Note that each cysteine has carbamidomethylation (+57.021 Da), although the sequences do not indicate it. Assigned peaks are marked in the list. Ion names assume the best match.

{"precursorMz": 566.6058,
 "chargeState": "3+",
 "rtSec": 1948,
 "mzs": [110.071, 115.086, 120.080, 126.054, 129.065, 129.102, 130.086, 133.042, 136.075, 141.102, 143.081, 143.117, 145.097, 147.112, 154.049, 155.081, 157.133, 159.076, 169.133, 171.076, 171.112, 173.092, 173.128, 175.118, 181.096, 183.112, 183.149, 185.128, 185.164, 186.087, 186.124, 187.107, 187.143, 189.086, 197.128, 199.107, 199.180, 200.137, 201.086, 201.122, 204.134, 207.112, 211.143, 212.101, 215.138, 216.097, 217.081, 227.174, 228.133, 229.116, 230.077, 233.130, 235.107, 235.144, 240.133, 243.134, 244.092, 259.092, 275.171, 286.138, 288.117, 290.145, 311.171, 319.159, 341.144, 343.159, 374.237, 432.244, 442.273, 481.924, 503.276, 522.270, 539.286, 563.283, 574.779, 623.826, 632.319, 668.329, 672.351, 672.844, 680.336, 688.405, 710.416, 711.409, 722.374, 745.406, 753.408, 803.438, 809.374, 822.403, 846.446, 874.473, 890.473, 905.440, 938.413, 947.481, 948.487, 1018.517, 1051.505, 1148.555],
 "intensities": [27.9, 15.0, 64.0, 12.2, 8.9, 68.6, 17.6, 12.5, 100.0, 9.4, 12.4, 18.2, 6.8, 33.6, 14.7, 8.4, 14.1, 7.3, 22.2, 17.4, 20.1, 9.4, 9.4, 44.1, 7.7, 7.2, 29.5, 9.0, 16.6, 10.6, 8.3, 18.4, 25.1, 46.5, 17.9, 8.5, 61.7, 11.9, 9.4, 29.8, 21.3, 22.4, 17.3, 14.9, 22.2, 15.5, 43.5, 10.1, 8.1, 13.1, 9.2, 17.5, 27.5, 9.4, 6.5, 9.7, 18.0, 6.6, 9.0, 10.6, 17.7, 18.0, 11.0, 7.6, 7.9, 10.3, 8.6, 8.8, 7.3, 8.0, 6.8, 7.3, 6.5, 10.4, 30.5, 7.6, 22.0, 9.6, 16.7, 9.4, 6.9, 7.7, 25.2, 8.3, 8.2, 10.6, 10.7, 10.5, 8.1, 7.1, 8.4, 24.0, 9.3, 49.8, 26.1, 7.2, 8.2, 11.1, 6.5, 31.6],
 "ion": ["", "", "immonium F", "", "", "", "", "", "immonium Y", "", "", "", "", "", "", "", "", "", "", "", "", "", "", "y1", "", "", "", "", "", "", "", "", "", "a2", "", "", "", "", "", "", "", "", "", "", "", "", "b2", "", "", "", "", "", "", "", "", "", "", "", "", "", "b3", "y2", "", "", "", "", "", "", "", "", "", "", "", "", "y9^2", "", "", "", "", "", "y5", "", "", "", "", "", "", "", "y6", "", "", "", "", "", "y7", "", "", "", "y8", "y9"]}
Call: SEAYVPIEEFKDDR, very high, 99%
Modifications: none; Formula: C75H112N18O27; Theoretical neutral mass: 1696.7944 Da; Mass error: +0.7 ppm; Explained intensity: 26%; Bond coverage: 9 of 13; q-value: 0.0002; Precursor neutral mass: 1696.796 Da

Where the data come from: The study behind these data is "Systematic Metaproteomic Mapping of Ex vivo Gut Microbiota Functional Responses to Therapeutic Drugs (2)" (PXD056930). Sample details: organism: human gut metagenome; material: feces (ex vivo cultured gut microbiota). Protease for the digest: trypsin. Which instrument and fragmentation? Orbitrap Exploris 480 and HCD.